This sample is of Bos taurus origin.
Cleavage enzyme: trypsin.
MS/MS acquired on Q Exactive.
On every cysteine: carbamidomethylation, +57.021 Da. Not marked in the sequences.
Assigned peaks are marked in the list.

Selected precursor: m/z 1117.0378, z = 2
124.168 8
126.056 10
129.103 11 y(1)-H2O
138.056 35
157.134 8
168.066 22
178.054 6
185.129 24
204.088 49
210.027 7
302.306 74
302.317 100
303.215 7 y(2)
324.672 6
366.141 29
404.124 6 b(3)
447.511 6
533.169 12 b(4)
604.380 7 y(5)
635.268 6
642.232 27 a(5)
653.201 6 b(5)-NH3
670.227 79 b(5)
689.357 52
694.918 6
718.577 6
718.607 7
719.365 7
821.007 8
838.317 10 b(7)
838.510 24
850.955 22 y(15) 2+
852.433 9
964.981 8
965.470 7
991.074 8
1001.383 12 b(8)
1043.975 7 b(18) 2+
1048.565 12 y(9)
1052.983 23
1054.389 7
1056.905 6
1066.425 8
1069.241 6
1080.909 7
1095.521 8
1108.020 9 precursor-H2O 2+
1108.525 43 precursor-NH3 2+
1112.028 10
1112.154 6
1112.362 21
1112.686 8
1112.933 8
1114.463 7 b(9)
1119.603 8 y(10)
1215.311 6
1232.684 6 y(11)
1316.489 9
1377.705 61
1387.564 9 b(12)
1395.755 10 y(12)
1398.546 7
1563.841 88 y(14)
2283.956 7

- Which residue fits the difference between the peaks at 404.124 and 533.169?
  The spacing of 129.045 matches glutamate (E), whose residue mass is 129.043.

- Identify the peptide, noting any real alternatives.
  - CNEEHPAYLASDEITTVRK | 99%